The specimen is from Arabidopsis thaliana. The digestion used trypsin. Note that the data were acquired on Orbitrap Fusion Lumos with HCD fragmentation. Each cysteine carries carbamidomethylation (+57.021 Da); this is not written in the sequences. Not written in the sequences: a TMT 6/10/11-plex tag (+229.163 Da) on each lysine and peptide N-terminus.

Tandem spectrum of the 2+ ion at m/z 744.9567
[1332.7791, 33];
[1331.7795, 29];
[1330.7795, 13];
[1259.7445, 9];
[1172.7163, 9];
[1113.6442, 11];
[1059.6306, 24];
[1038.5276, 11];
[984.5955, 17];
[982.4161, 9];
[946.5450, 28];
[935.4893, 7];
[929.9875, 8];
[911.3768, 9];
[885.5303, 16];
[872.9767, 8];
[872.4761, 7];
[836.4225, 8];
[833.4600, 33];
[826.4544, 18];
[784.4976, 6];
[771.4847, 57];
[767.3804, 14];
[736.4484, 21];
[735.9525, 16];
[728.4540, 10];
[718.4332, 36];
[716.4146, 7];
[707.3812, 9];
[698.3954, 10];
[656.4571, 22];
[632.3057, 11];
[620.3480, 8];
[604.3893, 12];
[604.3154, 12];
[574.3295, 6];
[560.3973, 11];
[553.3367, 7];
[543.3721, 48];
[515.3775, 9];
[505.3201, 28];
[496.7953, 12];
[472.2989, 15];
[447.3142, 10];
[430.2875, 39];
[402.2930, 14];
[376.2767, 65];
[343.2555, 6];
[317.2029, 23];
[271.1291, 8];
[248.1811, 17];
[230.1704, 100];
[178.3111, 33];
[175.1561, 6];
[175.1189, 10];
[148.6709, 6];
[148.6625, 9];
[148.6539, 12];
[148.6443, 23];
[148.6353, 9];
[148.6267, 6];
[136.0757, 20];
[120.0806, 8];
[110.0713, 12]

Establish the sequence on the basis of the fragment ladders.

Converting the precursor at m/z 744.9567 (2+) to neutral mass gives 1487.899 Da.

y ladder, read from the C-terminal end, beginning with water plus a proton (19.018):
y1 376.2767: +357.2589 = K(+229.16)
y2 505.3201: +129.0434 = E
y3 604.3893: +99.0692 = V
y4 718.4332: +114.0439 = N
y5 833.4600: +115.0268 = D
y6 946.5450: +113.0850 = L/I
y7 1059.6306: +113.0856 = L/I
y8 1172.7163: +113.0857 = L/I
MH+ - last y ion: 316.19 = S with the terminal +229.16

b ladder (N-terminus first), start = proton (1.007):
b1 317.2029: +316.1956 = S with the terminal +229.16
b2 430.2875: +113.0846 = L/I
b3 543.3721: +113.0846 = L/I
b4 656.4571: +113.0850 = L/I
b5 771.4847: +115.0276 = D
b6 885.5303: +114.0456 = N
b7 984.5955: +99.0652 = V
b8 1113.6442: +129.0487 = E
Mass difference, last b ion to MH+ minus H2O: 357.25 = K(+229.16)

For the matched peptide, SILIDNVEK, the calculated mass is 1487.896 Da. The masses do not tell L from I, so that choice is not read from the ladders.

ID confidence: 0.99
Interpreted peaks: 230.1704: intact tag, 317.2029: b1, 376.2767: y1, 402.2930: a2, 430.2875: b2, 505.3201: y2, 515.3775: a3, 543.3721: b3, 604.3893: y3, 656.4571: b4, 718.4332: y4, 735.9525: prec-18(2+), 736.4484: prec-17(2+), 771.4847: b5, 833.4600: y5, 885.5303: b6, 946.5450: y6, 984.5955: b7, 1059.6306: y7, 1113.6442: b8, 1172.7163: y8